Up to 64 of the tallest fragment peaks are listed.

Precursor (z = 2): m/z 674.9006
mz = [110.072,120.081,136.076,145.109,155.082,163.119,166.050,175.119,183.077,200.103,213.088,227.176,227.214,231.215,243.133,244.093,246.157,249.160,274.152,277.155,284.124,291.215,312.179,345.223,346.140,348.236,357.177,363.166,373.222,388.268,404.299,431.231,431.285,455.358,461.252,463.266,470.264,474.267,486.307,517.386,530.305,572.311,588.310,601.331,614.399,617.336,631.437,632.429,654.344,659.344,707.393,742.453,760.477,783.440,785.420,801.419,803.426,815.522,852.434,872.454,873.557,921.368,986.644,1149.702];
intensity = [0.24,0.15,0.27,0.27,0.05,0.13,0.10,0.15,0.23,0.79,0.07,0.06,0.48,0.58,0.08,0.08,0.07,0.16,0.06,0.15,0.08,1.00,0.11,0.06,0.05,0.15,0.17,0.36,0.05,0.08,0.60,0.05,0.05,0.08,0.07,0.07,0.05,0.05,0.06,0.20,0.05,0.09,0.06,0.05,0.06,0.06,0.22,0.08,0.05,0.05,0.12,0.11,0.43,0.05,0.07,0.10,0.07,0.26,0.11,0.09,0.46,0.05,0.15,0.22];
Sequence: AQYLLENLLK[+144.1021]
Reliability: high
Could also be: none close
Molecular formula: C60[13C]3H105N14[15N]O17 | Precursor error: -1.3 ppm | Bond coverage: 8 of 9
Assigned peaks: 136.076 immonium Y | 145.109 cleaved tag | 183.077 b2-NH3 | 200.103 b2 | 227.176 LL internal | 243.133 LE internal | 244.093 EN internal | 249.160 YL-CO internal | 277.155 YL internal | 291.215 y1 | 346.140 b3-NH3 | 357.177 LEN internal | 363.166 b3 | 404.299 y2 | 470.264 LLEN internal | 517.386 y3 | 572.311 b5-NH3 | 614.399 y4-NH3 | 631.437 y4 | 742.453 y5-H2O | 760.477 y5 | 873.557 y6 | 986.644 y7 | 1149.702 y8

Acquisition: The sample derives from Neisseria gonorrhoeae. Proteins were proteolysed with trypsin. Measurements were performed with Q Exactive as the instrument.